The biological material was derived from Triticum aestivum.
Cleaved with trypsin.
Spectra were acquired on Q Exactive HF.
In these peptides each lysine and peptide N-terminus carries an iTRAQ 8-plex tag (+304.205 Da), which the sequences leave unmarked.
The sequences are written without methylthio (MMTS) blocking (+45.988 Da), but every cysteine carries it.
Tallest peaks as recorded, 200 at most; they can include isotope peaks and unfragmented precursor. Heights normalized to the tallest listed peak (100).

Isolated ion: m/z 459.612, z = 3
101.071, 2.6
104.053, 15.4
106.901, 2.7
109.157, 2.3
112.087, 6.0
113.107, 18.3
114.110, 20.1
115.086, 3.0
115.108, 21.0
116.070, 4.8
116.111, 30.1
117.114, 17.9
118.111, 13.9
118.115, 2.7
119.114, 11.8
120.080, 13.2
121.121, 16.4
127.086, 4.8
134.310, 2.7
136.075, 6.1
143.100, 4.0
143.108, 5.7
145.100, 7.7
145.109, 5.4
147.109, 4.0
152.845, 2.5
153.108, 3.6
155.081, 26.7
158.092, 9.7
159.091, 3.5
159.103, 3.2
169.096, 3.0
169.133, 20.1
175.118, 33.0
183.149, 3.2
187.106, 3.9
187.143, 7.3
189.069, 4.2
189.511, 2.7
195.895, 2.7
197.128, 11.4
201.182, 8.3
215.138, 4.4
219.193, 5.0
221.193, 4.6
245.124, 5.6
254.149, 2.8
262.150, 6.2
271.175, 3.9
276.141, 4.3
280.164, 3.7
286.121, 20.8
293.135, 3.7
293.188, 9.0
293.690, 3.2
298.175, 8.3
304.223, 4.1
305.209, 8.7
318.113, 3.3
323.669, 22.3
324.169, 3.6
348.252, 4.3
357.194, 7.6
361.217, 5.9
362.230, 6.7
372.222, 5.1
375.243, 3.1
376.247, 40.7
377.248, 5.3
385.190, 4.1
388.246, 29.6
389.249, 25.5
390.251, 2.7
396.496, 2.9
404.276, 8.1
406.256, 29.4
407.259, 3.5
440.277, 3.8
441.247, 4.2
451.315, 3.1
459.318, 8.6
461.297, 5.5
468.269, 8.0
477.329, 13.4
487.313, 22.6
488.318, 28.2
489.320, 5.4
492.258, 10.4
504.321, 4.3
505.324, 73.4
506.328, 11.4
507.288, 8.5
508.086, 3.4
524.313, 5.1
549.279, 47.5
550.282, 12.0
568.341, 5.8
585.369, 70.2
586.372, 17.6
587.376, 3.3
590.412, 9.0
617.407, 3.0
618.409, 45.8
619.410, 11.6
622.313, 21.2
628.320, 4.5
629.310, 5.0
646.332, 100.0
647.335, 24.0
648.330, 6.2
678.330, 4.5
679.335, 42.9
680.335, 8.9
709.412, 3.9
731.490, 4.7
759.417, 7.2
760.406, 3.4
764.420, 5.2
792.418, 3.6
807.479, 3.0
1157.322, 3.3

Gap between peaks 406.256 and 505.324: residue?
The step is 99.068; valine (V) has residue mass 99.068 and matches it.

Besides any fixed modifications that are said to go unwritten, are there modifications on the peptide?
Negative.

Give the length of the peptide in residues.
10 amino acid residues.

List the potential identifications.
TVILPGMVSR (prob. 99%)

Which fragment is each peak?
104.053 -> M immonium; 112.087 -> R-NH3 immonium; 113.107 -> tag reporter; 114.110 -> tag reporter; 115.108 -> tag reporter; 116.111 -> tag reporter; 117.114 -> tag reporter; 118.111 -> tag reporter; 118.115 -> tag reporter; 119.114 -> tag reporter; 121.121 -> tag reporter; 127.086 -> internal-PG-CO; 155.081 -> internal-PG; 158.092 -> y1-NH3+; 169.096 -> internal-VS-H2O; 175.118 -> y1+; 187.106 -> internal-VS; 189.069 -> internal-GM; 245.124 -> y2-NH3+; 262.150 -> y2+; 286.121 -> internal-PGM; 305.209 -> cleaved tag; 323.669 -> y6++; 324.169 -> y6++ 13C; 361.217 -> y3+; 385.190 -> internal-PGMV; 406.256 -> b1+; 407.259 -> b1+ 13C; 477.329 -> a2+; 487.313 -> b2-H2O+; 492.258 -> y4+; 505.324 -> b2+; 506.328 -> b2+ 13C; 549.279 -> y5+; 550.282 -> y5+ 13C; 590.412 -> a3+; 618.409 -> b3+; 619.410 -> b3+ 13C; 628.320 -> y6-H2O+; 629.310 -> y6-NH3+; 646.332 -> y6+; 647.335 -> y6+ 13C; 731.490 -> b4+; 759.417 -> y7+
Likely co-fragmented peptide: AMDGLPVTIR (3+), giving 389.249 -> y3+; 488.318 -> y4+; 507.288 -> b2+; 585.369 -> y5+; 622.313 -> b3+; 679.335 -> b4+; 792.418 -> b5+